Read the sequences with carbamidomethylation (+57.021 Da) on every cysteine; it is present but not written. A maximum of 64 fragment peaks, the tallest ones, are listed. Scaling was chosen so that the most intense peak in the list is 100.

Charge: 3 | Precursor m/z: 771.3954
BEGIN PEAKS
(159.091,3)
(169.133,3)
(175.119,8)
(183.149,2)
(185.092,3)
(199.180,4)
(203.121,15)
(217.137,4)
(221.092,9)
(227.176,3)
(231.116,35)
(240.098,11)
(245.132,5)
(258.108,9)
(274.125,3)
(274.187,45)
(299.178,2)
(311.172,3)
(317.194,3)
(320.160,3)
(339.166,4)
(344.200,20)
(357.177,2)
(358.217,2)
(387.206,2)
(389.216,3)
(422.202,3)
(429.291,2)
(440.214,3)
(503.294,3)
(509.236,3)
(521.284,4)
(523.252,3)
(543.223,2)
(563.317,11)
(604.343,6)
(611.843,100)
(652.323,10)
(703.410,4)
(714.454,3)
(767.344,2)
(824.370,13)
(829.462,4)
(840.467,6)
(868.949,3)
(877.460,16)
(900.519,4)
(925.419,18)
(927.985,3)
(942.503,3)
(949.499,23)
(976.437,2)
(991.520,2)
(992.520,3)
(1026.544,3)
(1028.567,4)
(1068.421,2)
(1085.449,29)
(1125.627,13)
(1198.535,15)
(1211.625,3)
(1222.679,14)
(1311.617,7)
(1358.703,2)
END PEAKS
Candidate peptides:
1. EQVTTPLGQFNAWHVTGTAVR [99%]
Mods: none
Chemical formula: C103H158N30O31
Monoisotopic mass: 2311.1709 Da
Error: -2.8 ppm
Intensity explained: 24%
Bond coverage: 13 of 20
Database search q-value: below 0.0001
Observed mass: 2311.164 Da
Ions assigned: 159.091: imm W, 175.119: y1, 240.098: b2-H2O, 258.108: b2, 274.187: y2, 339.166: b3-H2O, 357.177: b3, 440.214: b4-H2O, 503.294: y5, 604.343: y6, 703.410: y7, 840.467: y8, 868.949: y16-NH3^2+, 877.460: y16^2+, 927.985: y17^2+, 1026.544: y9, 1211.625: y11, 1358.703: y12
Apparently also in the isolation window: VMLLCTGDMGFAAR [z=2] - 231.116: b2, 317.194: y3, 344.200: b3, 521.284: y5, 652.323: y6, 824.370: y8, 925.419: y9, 1085.449: y10, 1198.535: y11, 1311.617: y12

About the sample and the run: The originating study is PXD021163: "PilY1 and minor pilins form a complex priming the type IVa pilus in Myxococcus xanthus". Sampled organism(s): Myxococcus xanthus DK 1622. Sample details: strain: DK1622 derivative. Proteins were cut into peptides with trypsin. Analysis was carried out on Q Exactive.